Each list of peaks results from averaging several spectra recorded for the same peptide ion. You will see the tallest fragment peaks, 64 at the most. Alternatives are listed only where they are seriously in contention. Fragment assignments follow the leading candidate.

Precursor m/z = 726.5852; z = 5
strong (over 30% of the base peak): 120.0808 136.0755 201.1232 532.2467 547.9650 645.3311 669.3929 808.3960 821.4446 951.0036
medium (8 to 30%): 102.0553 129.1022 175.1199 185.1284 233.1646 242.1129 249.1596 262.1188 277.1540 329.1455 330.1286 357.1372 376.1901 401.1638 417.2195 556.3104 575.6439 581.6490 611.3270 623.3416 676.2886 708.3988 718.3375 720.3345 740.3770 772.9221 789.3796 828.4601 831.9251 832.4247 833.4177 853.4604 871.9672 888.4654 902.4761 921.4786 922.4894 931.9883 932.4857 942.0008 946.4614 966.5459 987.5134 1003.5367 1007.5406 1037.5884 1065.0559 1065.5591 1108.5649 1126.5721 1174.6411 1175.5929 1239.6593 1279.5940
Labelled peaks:
mz,ion
175.1199,y1 +R
740.3770,y6
853.4604,y7 +L
966.5459,y8 +L
1037.5884,y9 +A
1174.6411,y10 +H
623.3416,y11^2+ +A
708.3988,y13^2+ +AV
772.9221,y14^2+ +E
821.4446,y15^2+ +P
547.9650,y15^3+
871.9672,y16^2+ +T
581.6490,y16^3+
922.4894,y17^2+ +T
951.0036,y18^2+ +G
1007.5406,y19^2+ +I
1065.0559,y20^2+ +D
888.4654,b26^3+
942.0008,y18-H2O^2+
921.4786,b9-H2O
185.1284,internal-AL
330.1286,internal-AEQ(+0.98)
357.1372,internal-PN(+0.98)GS
376.1901,internal-FID
102.0553,immonium E
120.0808,immonium F
1065.5591,y20^2+ 13C
Putative IDs:
  KVAEQ(+0.98)IPN(+0.98)GSTLFIDIGTTPEAVAHALLNHSNLR (prob. 90%)
Mods: deamidation on Q5 and deamidation on N8
Share of listed intensity explained: 45%
Bonds covered: 15 of 33
Source protein: Glycerol-3-phosphate regulon repressor (glpR, P0ACL0)
Residues: 84-117

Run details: Taxonomy: Escherichia coli. Frag. method: HCD.